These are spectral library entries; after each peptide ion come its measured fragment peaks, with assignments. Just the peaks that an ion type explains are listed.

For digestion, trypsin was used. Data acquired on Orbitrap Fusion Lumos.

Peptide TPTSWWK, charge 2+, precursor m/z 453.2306
(129.103) 36 y1-H2O
(130.087) 24 y1-NH3
(147.113) 40 y1
(159.092) 55 W immonium
(171.113) 64 a2
(181.098) 9 b2-H2O
(199.108) 38 b2
(274.120) 14 SW internal
(286.142) 8 PTS internal
(316.167) 9 y2-NH3
(333.193) 67 y2
(345.173) 9 y5-H2O^2
(357.157) 19 TSW-H2O internal
(373.167) 8 WW internal
(375.168) 12 TSW internal
(402.707) 81 y6^2
(444.226) 14 prec-H2O^2
(472.220) 11 PTSW internal
(519.274) 22 y3
(606.306) 60 y4
(707.352) 100 y5
(804.405) 27 y6
Probability correct: 99%

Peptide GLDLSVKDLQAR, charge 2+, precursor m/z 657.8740
(143.118) 26 a2
(171.113) 24 b2
(175.119) 11 y1
(201.124) 11 LS internal
(229.119) 7 LD internal
(246.156) 4 y2
(286.141) 61 b3
(298.141) 5 DLS-H2O internal
(316.152) 5 DLS internal
(365.716) 8 y6^2
(371.231) 7 a4
(374.216) 5 y3
(399.226) 5 b4
(415.249) 5 y7^2
(458.766) 20 y8^2
(468.247) 5 b5-H2O
(486.258) 7 b5
(487.300) 35 y4
(506.303) 4 y9-H2O^2
(515.309) 31 y9^2
(572.822) 26 y10^2
(602.328) 41 y5
(629.360) 4 y11^2
(648.868) 9 prec-H2O^2
(730.423) 77 y6
(828.448) 6 b8
(829.491) 49 y7
(898.511) 5 y8-H2O
(899.498) 6 y8-NH3
(916.522) 100 y8
(1029.606) 17 y9
(1144.633) 26 y10
Probability correct: 99%